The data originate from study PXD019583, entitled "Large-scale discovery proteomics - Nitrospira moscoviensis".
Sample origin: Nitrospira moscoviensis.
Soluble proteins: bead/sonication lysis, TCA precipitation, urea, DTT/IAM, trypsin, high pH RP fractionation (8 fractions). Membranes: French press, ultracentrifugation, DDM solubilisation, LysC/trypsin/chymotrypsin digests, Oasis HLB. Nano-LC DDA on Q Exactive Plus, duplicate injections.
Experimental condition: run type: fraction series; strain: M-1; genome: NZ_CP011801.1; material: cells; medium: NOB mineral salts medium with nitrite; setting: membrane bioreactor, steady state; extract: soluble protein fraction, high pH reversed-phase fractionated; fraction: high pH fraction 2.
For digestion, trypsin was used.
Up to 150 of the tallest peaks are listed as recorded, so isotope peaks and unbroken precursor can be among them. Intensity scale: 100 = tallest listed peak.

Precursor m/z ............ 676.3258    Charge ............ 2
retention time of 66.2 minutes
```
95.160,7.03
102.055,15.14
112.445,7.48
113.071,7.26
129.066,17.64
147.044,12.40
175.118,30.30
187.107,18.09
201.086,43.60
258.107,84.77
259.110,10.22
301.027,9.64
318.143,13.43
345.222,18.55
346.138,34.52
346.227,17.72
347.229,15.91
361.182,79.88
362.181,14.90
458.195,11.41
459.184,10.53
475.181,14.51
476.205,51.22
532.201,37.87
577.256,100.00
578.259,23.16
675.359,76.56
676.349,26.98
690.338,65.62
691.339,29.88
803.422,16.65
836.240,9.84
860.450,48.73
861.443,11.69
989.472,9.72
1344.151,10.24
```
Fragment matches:
- y_1, 175.118
- y_3, 361.182
- y_4, 476.205
- y_5, 577.256
- y_6, 690.338
- y_7, 803.422
- y_8, 860.450
- y_4-H2O, 458.195
- y_4-NH3, 459.184
- b_3-NH3, 346.138
- b_4-NH3, 475.181
- b_5-NH3, 532.201
- int AE, 201.086
- int AEG, 258.107
- imm. E, 102.055
- int AEG 13C, 259.110
- y_3 13C, 362.181
- y_5 13C, 578.259
- y_6 13C, 691.339
What it could be: {"QYAEGLITN(+0.98)GER": "high, 99%"}
Formula: C57H90N16O22
Monoisotopic mass: 1350.6416 Da
Error: -3.3 ppm
Matched intensity: 71%
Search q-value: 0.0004
Source protein: DNA-directed RNA polymerase subunit beta' (rpoC, A0A0K2G9J9)
Residues: 655-666
Taxon: Nitrospira moscoviensis
Observed mass: 1350.637 Da
Residues whose order the peaks leave open: Q1-E4, G10-E11